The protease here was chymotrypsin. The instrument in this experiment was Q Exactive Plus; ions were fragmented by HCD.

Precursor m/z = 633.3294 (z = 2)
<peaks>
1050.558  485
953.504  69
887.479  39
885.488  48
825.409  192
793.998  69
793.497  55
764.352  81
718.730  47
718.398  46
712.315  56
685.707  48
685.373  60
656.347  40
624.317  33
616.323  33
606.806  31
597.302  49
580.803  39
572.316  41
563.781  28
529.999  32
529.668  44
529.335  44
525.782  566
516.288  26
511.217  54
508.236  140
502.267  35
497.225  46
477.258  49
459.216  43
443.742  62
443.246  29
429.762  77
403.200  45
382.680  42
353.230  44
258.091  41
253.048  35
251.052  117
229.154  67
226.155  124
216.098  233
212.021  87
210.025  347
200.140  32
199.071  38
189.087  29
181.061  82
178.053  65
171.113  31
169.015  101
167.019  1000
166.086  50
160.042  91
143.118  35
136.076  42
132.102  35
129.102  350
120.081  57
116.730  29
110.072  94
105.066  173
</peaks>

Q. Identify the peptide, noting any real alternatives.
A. SQPKLDRTSSF, confident, 99%

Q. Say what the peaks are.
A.
ion	m/z
y1	166.086
y5	597.302
y7	825.409
y8	953.504
y8(2+)	477.258
y9	1050.558
y9(2+)	525.782
b2	216.098
y10-H2O(2+)	580.803
b2-NH3	199.071
prec-H2O(2+)	624.317
Imm-F	120.081